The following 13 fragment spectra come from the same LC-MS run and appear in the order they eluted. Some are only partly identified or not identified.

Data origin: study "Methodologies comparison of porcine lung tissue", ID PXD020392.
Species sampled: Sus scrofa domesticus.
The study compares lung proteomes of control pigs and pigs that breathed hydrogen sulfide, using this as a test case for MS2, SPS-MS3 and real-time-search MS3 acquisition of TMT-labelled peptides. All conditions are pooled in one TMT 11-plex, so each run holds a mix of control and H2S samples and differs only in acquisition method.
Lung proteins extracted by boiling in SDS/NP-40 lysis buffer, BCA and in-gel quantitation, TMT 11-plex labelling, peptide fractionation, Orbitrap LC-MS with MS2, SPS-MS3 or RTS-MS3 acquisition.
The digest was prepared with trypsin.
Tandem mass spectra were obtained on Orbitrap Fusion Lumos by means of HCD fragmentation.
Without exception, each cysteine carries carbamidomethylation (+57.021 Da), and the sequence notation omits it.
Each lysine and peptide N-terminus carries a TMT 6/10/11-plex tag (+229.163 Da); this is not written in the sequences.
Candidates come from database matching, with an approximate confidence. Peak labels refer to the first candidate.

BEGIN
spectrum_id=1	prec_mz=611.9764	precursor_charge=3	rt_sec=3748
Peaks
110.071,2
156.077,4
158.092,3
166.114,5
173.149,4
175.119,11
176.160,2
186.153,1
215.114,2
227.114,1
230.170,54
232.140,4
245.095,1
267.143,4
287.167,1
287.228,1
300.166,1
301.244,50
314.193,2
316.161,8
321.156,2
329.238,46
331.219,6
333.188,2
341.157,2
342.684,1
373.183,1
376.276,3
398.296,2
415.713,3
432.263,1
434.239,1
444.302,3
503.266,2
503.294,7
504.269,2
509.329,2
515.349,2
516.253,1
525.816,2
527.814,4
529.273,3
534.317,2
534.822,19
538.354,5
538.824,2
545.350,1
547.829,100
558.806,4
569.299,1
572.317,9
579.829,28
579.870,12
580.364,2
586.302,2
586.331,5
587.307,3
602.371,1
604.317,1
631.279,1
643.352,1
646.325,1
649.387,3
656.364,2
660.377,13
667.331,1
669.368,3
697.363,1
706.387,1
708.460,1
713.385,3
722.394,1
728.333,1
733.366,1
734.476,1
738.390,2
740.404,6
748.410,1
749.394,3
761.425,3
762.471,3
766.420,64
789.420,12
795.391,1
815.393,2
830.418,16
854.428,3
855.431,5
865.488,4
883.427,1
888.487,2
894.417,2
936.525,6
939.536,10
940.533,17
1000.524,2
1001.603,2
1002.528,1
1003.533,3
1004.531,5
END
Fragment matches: [(158.09, "y1-NH3+"), (166.11, "y2++"), (175.12, "y1+"), (215.11, "y3-NH3++"), (230.17, "tag ion"), (267.14, "y4++"), (314.19, "y2-NH3+"), (331.22, "b1+"), (373.18, "y6++"), (444.30, "b2+"), (516.25, "y4-NH3+"), (545.35, "b3+"), (631.28, "y5-NH3+"), (660.38, "b4+"), (728.33, "y6-NH3+"), (761.43, "a5+"), (789.42, "b5+"), (888.49, "b6+"), (1002.53, "b7+")]
Putative IDs: {"TLTDEVNSPDSDRR": 0.90}
Calculated monoisotopic mass: 1832.9067 Da | Measured neutral mass: 1832.907 Da

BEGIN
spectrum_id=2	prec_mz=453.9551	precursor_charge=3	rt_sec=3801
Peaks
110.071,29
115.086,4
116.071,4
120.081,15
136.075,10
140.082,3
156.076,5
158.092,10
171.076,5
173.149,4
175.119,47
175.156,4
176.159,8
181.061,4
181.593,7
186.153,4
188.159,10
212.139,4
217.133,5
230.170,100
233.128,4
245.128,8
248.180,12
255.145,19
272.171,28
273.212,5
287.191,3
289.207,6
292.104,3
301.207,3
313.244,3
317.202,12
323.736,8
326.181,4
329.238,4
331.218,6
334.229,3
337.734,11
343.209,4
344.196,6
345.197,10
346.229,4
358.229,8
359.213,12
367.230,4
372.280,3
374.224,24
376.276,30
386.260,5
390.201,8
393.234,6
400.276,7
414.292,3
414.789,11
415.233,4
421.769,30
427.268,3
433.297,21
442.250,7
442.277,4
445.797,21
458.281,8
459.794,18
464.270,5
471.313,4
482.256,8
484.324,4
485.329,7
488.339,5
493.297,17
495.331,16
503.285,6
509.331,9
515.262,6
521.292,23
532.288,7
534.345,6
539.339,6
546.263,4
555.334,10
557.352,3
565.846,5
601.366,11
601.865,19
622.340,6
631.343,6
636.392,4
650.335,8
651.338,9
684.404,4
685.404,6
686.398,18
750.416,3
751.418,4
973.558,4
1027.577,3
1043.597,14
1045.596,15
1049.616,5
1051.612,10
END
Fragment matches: [(120.08, "imm F"), (158.09, "y1-NH3+"), (175.12, "y1+"), (230.17, "tag ion"), (255.15, "y2-NH3+"), (272.17, "y2+"), (289.21, "a1+"), (317.20, "b1+"), (326.18, "y3-NH3+"), (337.73, "b2++"), (343.21, "y3+"), (344.20, "int(PFV)"), (386.26, "b3++"), (415.23, "int(PFVA)"), (442.28, "y4+"), (459.79, "b4++"), (509.33, "b5++"), (686.40, "y6+")]
Putative IDs: {"SKPFVAPR": 0.99}
Calculated monoisotopic mass: 1358.8440 Da | Measured neutral mass: 1358.843 Da

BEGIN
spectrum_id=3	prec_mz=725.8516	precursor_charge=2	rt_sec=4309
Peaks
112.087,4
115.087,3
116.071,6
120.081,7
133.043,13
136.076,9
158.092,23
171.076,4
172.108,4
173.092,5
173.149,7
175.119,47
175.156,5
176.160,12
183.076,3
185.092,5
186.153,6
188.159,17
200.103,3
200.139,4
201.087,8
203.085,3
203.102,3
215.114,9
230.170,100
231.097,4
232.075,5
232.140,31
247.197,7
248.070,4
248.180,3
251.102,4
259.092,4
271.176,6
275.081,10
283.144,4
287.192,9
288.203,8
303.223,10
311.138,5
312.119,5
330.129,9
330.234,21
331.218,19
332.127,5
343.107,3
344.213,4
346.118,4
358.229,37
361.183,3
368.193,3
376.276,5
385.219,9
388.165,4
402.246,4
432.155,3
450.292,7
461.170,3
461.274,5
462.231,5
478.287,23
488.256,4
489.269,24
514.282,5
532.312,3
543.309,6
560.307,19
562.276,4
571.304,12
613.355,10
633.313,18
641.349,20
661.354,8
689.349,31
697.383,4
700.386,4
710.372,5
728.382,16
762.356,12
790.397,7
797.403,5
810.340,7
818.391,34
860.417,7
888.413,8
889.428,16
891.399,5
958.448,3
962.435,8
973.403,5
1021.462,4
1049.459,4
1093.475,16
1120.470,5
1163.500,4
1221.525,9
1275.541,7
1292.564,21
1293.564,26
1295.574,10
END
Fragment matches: [(112.09, "imm R-NH3"), (133.04, "imm C(cam)"), (158.09, "y1-NH3+"), (175.12, "y1+"), (230.17, "tag ion"), (271.18, "y2-NH3+"), (288.20, "y2+"), (312.12, "int(AEE-H2O)"), (330.13, "int(AEE)"), (330.23, "a1+"), (332.13, "int(MAE)"), (346.12, "int(ACN)"), (358.23, "b1+"), (385.22, "y3-NH3+"), (388.17, "int(CNL)"), (402.25, "y3+"), (461.17, "int(MAEE)"), (461.27, "a2+"), (489.27, "b2+"), (532.31, "a3+"), (560.31, "b3+"), (562.28, "y4+"), (633.31, "y5+"), (661.35, "a4+"), (689.35, "b4+"), (762.36, "y6+"), (790.40, "a5+"), (818.39, "b5+"), (889.43, "b6+"), (891.40, "y7+"), (962.44, "y8+"), (1021.46, "a7+"), (1049.46, "b7+"), (1093.48, "y9+"), (1163.50, "b8+")]
Putative IDs: {"QMAEEACNLR": 0.99}
Calculated monoisotopic mass: 1449.6907 Da | Measured neutral mass: 1449.689 Da

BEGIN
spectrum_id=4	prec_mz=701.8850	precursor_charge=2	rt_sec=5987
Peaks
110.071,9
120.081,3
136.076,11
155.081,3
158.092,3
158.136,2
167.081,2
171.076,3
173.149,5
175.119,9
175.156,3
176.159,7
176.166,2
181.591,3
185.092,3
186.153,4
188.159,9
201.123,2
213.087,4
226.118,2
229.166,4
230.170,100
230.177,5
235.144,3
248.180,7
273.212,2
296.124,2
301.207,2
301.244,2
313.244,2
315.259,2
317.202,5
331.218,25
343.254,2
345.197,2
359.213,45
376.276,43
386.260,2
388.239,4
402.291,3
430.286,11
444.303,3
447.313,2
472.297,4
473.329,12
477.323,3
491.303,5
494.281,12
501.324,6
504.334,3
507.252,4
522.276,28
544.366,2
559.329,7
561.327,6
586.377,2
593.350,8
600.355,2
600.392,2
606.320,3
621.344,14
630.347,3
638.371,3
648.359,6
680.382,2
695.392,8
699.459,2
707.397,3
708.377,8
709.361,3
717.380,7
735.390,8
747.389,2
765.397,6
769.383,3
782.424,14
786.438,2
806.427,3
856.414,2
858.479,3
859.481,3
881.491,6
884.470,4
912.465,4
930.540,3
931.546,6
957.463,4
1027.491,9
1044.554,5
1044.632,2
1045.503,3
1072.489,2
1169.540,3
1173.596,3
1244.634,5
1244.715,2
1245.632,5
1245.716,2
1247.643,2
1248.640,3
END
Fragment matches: [(120.08, "imm F"), (136.08, "imm Y"), (230.17, "tag ion"), (331.22, "a1+"), (359.21, "b1+"), (376.28, "y1+"), (491.30, "y2+"), (494.28, "a2+"), (522.28, "b2+"), (593.35, "a3+"), (621.34, "b3+"), (638.37, "y3+"), (680.38, "a4+"), (695.39, "y4+"), (708.38, "b4+"), (747.39, "b5-H2O+"), (765.40, "b5+"), (782.42, "y5+"), (881.49, "y6+"), (884.47, "a6+"), (912.47, "b6+"), (1027.49, "b7+"), (1044.55, "y7+")]
Putative IDs: {"EYVSGFDK": 0.99}
Calculated monoisotopic mass: 1401.7546 Da | Measured neutral mass: 1401.755 Da

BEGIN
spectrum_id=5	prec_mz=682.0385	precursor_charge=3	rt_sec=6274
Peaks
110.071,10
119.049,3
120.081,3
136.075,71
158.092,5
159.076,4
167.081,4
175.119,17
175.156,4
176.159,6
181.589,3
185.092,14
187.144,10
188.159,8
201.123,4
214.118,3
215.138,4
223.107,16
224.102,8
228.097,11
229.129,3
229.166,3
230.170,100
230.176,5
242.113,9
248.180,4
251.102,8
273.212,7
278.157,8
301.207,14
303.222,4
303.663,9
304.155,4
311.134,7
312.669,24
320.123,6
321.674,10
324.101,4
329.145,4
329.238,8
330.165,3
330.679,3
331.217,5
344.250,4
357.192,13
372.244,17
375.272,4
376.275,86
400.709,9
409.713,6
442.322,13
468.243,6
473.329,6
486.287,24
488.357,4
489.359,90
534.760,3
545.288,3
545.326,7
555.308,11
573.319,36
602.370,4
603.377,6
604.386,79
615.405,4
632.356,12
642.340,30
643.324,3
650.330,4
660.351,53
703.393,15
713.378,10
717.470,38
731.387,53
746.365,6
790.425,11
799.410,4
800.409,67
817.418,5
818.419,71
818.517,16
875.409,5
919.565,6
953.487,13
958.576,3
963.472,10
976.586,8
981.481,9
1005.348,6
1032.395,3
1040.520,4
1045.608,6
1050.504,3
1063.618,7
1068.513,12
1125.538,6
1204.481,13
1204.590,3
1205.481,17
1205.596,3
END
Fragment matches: [(136.08, "imm Y"), (159.08, "int(SA)"), (187.14, "int(TL-CO)"), (215.14, "int(TL)"), (223.11, "int(SY-CO)"), (230.17, "tag ion"), (251.10, "int(SY)"), (273.21, "a1+"), (301.21, "b1+"), (330.17, "int(TLD)"), (344.25, "a2+"), (372.24, "b2+"), (376.28, "y1+"), (486.29, "b3+"), (489.36, "y2+"), (545.33, "a4+"), (555.31, "b4-H2O+"), (573.32, "b4+"), (604.39, "y3+"), (632.36, "a5+"), (642.34, "b5-H2O+"), (643.32, "b5-NH3+"), (660.35, "b5+"), (703.39, "a6+"), (713.38, "b6-H2O+"), (717.47, "y4+"), (731.39, "b6+"), (790.43, "a7+"), (800.41, "b7-H2O+"), (818.42, "b7+"), (818.52, "y5+"), (919.57, "y6+"), (953.49, "a8+"), (958.58, "y7-H2O+"), (963.47, "b8-H2O+"), (976.59, "y7+"), (981.48, "b8+"), (1040.52, "a9+"), (1045.61, "y8-H2O+"), (1050.50, "b9-H2O+"), (1063.62, "y8+"), (1068.51, "b9+"), (1125.54, "b10+")]
Putative IDs: {"AANSSASYSGTTLDLK": 0.99}
Calculated monoisotopic mass: 2043.0890 Da | Measured neutral mass: 2043.094 Da

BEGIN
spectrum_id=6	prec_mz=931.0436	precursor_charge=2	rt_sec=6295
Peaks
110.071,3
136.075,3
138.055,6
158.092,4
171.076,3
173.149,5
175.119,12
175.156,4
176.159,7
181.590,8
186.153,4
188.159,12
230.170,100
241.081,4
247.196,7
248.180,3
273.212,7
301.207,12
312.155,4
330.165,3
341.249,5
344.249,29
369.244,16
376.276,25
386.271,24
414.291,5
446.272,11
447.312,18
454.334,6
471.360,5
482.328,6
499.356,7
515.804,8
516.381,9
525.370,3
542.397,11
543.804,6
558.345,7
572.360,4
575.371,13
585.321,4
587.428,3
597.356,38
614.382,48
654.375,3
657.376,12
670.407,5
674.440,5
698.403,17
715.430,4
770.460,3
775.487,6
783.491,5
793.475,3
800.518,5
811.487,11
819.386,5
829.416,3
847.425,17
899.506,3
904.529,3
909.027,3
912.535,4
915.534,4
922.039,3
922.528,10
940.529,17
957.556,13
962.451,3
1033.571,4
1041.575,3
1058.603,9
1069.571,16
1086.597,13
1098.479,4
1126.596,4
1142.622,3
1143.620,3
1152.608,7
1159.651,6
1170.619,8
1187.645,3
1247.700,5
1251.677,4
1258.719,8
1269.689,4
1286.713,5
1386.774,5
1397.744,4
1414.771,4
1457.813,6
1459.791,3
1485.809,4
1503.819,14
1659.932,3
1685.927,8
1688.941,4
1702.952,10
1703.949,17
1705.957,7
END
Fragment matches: [(230.17, "tag ion"), (312.16, "int(LDT-H2O)"), (330.17, "int(LDT)"), (376.28, "y1+"), (386.27, "b1+"), (447.31, "y2+"), (471.36, "a2+"), (482.33, "b2-NH3+"), (499.36, "b2+"), (543.80, "b7++"), (558.35, "y3-NH3+"), (575.37, "y3+"), (585.32, "b8-H2O++"), (597.36, "b3-NH3+"), (614.38, "b3+"), (674.44, "y4+"), (698.40, "b4-NH3+"), (715.43, "b4+"), (775.49, "y5+"), (811.49, "b5-NH3+"), (904.53, "y6+"), (922.04, "p-H2O++"), (922.53, "p-NH3++"), (940.53, "b6-NH3+"), (957.56, "b6+"), (1033.57, "y7+"), (1058.60, "a7+"), (1069.57, "b7-NH3+"), (1086.60, "b7+"), (1159.65, "a8+"), (1170.62, "b8-NH3+"), (1187.65, "b8+"), (1247.70, "y9+"), (1258.72, "a9+"), (1269.69, "b9-NH3+"), (1286.71, "b9+"), (1386.77, "a10+"), (1397.74, "b10-NH3+"), (1414.77, "b10+"), (1457.81, "y11-H2O+"), (1485.81, "b11+")]
Putative IDs: {"RLDTLEETVQAK": 0.99}
Calculated monoisotopic mass: 1860.0722 Da | Measured neutral mass: 1860.073 Da

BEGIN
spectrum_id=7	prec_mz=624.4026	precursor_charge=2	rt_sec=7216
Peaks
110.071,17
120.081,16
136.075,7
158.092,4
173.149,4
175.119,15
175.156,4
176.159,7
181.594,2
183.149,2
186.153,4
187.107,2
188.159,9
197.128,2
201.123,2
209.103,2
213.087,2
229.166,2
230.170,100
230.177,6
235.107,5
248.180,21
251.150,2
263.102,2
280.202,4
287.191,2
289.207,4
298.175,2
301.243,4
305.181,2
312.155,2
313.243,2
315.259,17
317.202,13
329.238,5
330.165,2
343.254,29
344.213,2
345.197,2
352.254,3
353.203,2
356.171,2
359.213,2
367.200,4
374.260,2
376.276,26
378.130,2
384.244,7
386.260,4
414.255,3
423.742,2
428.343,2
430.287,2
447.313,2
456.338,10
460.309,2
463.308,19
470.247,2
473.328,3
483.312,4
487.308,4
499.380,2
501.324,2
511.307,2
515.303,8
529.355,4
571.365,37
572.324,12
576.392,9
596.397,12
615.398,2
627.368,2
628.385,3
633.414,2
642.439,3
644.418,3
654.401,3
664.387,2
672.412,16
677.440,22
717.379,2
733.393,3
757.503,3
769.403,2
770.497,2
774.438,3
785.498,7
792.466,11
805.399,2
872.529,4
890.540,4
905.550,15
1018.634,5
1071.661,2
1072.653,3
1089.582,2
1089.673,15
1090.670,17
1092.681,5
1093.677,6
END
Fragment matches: [(230.17, "tag ion"), (312.16, "int(LDT-H2O)"), (315.26, "a1+"), (330.17, "int(LDT)"), (343.25, "b1+"), (376.28, "y1+"), (428.34, "a2+"), (456.34, "b2+"), (463.31, "y2+"), (571.37, "b3+"), (576.39, "y3+"), (615.40, "p-H2O++"), (644.42, "a4+"), (654.40, "b4-H2O+"), (672.41, "b4+"), (677.44, "y4+"), (757.50, "a5+"), (785.50, "b5+"), (792.47, "y5+"), (872.53, "b6+"), (905.55, "y6+")]
Putative IDs: {"LLDTLSK": 0.55, "ILDTLSK": 0.45}
Mass alone cannot separate the I and L versions.
Measured neutral mass: 1246.791 Da

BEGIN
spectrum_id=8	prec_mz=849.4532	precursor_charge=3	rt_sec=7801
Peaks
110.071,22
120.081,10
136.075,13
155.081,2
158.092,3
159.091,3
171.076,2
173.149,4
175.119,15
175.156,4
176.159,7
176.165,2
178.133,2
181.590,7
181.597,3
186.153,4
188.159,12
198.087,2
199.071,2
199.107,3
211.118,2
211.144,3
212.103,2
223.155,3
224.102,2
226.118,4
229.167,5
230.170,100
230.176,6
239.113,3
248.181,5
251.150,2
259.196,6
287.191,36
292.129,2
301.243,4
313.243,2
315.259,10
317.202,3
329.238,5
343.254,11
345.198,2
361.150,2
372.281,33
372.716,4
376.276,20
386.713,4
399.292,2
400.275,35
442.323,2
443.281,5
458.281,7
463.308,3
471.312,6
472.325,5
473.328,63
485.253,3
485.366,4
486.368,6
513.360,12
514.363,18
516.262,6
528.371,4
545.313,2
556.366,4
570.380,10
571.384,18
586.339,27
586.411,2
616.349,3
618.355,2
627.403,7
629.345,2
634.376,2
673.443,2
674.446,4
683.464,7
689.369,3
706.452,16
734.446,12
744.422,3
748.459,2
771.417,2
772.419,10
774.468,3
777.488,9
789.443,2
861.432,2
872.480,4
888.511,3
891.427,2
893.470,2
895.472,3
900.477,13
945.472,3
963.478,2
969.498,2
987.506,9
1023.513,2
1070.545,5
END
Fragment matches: [(110.07, "imm H"), (136.08, "imm Y"), (159.09, "imm W"), (230.17, "tag ion"), (315.26, "a1+"), (343.25, "b1+"), (376.28, "y1+"), (471.31, "b2+"), (473.33, "y2+"), (586.34, "b3+"), (586.41, "y3+"), (683.46, "y4+"), (744.42, "a4+"), (771.42, "y11-H2O++"), (772.42, "b4+"), (872.48, "a5+"), (900.48, "b5+"), (969.50, "b6-H2O+"), (987.51, "b6+"), (1070.55, "b7-CH4SO+")]
Putative IDs: {"IQDWQSM[Oxidation]YQSTHIPIPK": 0.99}
Calculated monoisotopic mass: 2545.3405 Da | Measured neutral mass: 2545.338 Da

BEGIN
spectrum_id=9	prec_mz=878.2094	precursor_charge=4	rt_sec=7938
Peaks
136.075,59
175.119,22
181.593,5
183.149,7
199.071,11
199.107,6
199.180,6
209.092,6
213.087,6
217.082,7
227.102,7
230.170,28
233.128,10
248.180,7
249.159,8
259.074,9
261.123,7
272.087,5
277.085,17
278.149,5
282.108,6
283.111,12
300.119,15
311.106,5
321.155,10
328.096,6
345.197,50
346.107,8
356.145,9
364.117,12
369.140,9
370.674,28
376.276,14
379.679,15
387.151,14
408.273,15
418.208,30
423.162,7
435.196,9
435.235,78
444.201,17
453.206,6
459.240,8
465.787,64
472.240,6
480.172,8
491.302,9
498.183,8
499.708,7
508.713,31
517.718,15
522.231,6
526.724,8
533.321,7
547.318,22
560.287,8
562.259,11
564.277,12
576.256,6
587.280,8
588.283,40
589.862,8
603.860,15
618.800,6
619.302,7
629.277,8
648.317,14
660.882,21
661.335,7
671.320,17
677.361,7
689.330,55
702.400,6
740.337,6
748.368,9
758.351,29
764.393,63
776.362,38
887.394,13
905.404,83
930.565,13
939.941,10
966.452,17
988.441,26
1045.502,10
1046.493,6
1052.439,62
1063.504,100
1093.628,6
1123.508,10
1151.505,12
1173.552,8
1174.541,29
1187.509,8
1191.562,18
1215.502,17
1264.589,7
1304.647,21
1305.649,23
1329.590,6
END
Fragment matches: [(136.08, "imm Y"), (230.17, "tag ion"), (376.28, "y1+"), (408.27, "b3++"), (465.79, "b4++"), (491.30, "y2+"), (547.32, "b5++"), (603.86, "b6++"), (648.32, "y9++"), (660.88, "b7++"), (702.40, "b8-H2O++"), (930.57, "b4+"), (939.94, "y14++"), (1093.63, "b5+")]
Putative IDs: {"KLDDYLNTPLPEEIDTSTREDDDK": 0.90}
Calculated monoisotopic mass: 3508.8029 Da | Measured neutral mass: 3508.808 Da

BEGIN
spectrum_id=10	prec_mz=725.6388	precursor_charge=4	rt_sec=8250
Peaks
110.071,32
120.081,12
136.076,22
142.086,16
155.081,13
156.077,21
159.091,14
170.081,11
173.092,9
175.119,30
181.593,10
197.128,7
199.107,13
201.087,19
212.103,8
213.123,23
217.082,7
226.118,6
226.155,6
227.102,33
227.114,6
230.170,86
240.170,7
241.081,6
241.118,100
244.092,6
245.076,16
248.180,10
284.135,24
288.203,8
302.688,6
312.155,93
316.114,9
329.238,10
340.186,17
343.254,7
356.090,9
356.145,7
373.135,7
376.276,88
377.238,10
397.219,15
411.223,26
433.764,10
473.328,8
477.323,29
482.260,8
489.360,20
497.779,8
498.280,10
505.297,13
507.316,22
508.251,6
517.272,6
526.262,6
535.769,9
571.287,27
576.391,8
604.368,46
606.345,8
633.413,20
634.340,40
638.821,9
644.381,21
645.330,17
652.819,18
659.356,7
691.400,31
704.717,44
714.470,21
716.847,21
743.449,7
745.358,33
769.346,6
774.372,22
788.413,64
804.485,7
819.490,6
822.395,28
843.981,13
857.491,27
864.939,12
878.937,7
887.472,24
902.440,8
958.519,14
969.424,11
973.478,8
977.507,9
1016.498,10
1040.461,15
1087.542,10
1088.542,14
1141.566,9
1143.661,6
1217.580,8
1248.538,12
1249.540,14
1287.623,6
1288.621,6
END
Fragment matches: [(136.08, "imm Y"), (212.10, "int(GPG)"), (230.17, "tag ion"), (302.69, "y3++"), (340.19, "int(IPE)"), (376.28, "y1+"), (507.32, "y2+"), (535.77, "b7++"), (571.29, "b8++"), (604.37, "y3+"), (652.82, "b9++"), (691.40, "y4+"), (716.85, "b10++"), (745.36, "b11++"), (804.49, "y5+"), (822.40, "b13++"), (878.94, "b14++"), (902.44, "b5+"), (973.48, "b6+"), (1141.57, "b8+"), (1143.66, "y8+")]
Putative IDs: {"EREEEAPAYQGPGIPELLSPMK": 0.99}
Calculated monoisotopic mass: 2898.5203 Da | Measured neutral mass: 2898.526 Da

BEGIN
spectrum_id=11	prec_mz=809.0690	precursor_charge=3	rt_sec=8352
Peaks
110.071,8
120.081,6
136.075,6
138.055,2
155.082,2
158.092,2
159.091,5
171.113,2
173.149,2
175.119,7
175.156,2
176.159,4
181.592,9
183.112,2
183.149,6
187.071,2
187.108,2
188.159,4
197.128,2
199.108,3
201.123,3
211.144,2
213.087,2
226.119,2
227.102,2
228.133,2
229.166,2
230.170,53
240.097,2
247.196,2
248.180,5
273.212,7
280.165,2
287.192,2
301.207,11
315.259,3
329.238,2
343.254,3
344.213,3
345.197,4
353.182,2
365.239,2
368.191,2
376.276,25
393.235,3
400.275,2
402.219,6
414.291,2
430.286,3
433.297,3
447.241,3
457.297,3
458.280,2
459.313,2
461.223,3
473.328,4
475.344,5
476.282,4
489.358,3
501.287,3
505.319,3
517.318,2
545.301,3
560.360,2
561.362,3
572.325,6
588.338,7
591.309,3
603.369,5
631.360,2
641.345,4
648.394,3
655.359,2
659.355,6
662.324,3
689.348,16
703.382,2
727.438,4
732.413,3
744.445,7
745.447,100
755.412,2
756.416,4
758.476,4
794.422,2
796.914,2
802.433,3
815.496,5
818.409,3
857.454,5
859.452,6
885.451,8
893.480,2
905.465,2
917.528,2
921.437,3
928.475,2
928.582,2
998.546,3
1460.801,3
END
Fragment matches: [(158.09, "y1-NH3+"), (175.12, "y1+"), (230.17, "tag ion"), (344.21, "b1+"), (457.30, "b2+"), (476.28, "y4+"), (588.34, "b3+"), (591.31, "y5+"), (921.44, "b6+"), (928.48, "b7-CH4SO+")]
Putative IDs: {"NLMM[Oxidation]EGAASSAGEQLVDLTSR": 0.90}
Calculated monoisotopic mass: 2424.1828 Da | Measured neutral mass: 2424.185 Da
Likely interfering peptide: ALCDLGPWVK (2+, m/z 808.97): y1+ 376.28, b2+ 414.29, y2+ 475.34, b4+ 689.35, y4+ 758.48, b5+ 802.43, y5+ 815.50, b6+ 859.45, y6+ 928.58

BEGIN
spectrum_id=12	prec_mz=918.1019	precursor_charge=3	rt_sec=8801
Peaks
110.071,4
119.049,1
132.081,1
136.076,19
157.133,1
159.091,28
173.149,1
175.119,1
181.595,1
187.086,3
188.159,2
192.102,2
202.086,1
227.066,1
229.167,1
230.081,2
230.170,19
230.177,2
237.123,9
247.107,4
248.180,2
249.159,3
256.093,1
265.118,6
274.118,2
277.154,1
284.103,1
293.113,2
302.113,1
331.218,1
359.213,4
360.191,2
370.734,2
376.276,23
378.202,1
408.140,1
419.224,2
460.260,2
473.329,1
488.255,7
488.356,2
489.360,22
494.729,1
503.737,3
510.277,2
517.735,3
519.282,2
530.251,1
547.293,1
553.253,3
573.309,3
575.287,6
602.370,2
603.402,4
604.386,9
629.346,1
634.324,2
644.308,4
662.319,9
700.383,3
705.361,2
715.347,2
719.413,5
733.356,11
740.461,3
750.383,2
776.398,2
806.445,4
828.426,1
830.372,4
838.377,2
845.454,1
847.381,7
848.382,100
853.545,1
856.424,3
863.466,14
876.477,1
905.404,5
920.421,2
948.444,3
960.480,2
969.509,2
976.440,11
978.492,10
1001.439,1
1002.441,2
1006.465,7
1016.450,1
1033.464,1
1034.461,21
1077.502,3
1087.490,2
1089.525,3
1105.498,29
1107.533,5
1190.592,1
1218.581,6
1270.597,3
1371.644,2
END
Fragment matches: [(136.08, "imm Y"), (159.09, "imm W"), (230.17, "tag ion"), (237.12, "int(YT-CO)"), (247.11, "int(YT-H2O)"), (249.16, "int(LY-CO)"), (265.12, "int(YT)"), (274.12, "int(DW-CO)"), (277.15, "int(LY)"), (293.11, "int(YE)"), (302.11, "int(DW)"), (331.22, "a1+"), (359.21, "b1+"), (360.19, "int(LYT-H2O)"), (376.28, "y1+"), (378.20, "int(LYT)"), (408.14, "int(YED)"), (460.26, "a2+"), (488.26, "b2+"), (489.36, "y2+"), (547.29, "a3+"), (575.29, "b3+"), (604.39, "y3+"), (634.32, "a4+"), (644.31, "b4-H2O+"), (662.32, "b4+"), (705.36, "a5+"), (715.35, "b5-H2O+"), (719.41, "y4+"), (733.36, "b5+"), (806.45, "y5+"), (830.37, "b6-H2O+"), (845.45, "y6-H2O+"), (848.38, "b6+"), (863.47, "y6+"), (960.48, "y7-H2O+"), (978.49, "y7+"), (1006.47, "a7+"), (1016.45, "b7-H2O+"), (1034.46, "b7+"), (1077.50, "a8+"), (1087.49, "b8-H2O+"), (1105.50, "b8+"), (1107.53, "y8+"), (1190.59, "a9+"), (1218.58, "b9+"), (1270.60, "y9+"), (1371.64, "y10+")]
Putative IDs: {"EESSADWALYTYEDGSDDLK": 0.99}
Calculated monoisotopic mass: 2751.2805 Da | Measured neutral mass: 2751.284 Da

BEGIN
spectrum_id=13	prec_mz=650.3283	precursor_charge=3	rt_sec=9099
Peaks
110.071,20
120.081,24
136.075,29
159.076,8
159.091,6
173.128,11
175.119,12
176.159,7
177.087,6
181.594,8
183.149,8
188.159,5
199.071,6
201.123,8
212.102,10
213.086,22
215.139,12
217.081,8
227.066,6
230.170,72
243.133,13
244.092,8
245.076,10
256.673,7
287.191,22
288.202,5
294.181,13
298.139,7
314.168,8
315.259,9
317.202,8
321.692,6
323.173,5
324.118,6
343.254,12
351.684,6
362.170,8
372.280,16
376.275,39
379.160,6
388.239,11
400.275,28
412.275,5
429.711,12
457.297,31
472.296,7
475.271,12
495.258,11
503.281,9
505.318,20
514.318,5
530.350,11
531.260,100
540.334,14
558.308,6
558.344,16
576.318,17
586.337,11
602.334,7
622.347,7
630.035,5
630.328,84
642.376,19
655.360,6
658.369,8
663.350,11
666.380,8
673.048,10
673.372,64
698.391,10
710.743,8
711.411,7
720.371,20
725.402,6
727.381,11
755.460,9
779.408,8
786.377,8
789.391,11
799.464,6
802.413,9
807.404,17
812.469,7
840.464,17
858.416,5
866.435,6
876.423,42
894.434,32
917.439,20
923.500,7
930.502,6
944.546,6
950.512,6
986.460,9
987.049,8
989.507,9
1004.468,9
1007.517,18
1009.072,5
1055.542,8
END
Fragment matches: [(120.08, "imm F"), (136.08, "imm Y"), (159.08, "y2-H2O+"), (177.09, "y2+"), (230.17, "tag ion"), (244.09, "int(DAG)"), (317.20, "b1+"), (362.17, "int(FVD)"), (388.24, "b2+"), (475.27, "b3+"), (558.31, "b4-H2O+"), (576.32, "b4+"), (663.35, "b5+"), (720.37, "b6+"), (779.41, "a7+"), (789.39, "b7-H2O+"), (807.40, "b7+"), (866.44, "a8+"), (876.42, "b8-H2O+"), (894.43, "b8+"), (989.51, "b9-H2O+"), (1007.52, "b9+"), (1055.54, "y10+")]
Putative IDs: {"SASTSGSSIFVDAGYLAS": 0.99}
Calculated monoisotopic mass: 1947.9628 Da | Measured neutral mass: 1947.963 Da